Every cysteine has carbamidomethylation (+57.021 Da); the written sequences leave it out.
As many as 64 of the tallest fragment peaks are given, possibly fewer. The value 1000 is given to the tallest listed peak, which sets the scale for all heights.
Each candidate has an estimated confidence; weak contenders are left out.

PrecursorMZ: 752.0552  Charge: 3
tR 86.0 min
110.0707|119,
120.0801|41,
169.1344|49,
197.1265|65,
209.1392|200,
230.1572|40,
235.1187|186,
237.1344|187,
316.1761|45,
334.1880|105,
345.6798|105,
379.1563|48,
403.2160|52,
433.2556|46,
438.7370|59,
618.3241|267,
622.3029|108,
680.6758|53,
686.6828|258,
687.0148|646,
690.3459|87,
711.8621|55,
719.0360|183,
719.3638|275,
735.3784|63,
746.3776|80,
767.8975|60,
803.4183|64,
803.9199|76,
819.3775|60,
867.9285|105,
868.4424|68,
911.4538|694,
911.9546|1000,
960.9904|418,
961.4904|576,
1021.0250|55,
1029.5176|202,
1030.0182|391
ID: VPHVSEALADFIGLDEETRR (confidence 90%)
Modifications: none | Formula: C98H156N28O33 | Calculated mass: 2253.1390 Da | Share of listed intensity explained: 82% | Bond coverage: 10 of 19 | From protein: Serine/threonine-protein kinase WNG1 (ROP35, A0A7J6K7Y0) | Taxon: Toxoplasma gondii | Precursor neutral mass: 2253.144 Da | Stretches of unproven order: L8-D10, F11-D15, T18-R20
Assignments: Imm-H 110.0707; Imm-F 120.0801; a2 169.1344; b2 197.1265; HV-CO internal 209.1392; PH internal 235.1187; HV internal 237.1344; b3-H2O 316.1761; b3 334.1880; y5(2+) 345.6798; b4 433.2556; y10(2+) 618.3241; y18(3+) 686.6828; y5 690.3459; y19(3+) 719.0360; y19(3+) M+1 719.3638; parent-NH3(3+) 746.3776; y13(2+) 767.8975; y14(2+) 803.4183; y14(2+) M+1 803.9199; y15(2+) 867.9285; y16(2+) 911.4538; b17(2+) 911.9546; y17(2+) 960.9904; y17(2+) M+1 961.4904; y18(2+) 1029.5176; y18(2+) M+1 1030.0182

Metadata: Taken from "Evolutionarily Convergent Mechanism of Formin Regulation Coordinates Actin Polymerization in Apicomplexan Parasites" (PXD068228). The sample comes from Toxoplasma gondii ME49. The protease used was trypsin. Instrument: Orbitrap Eclipse.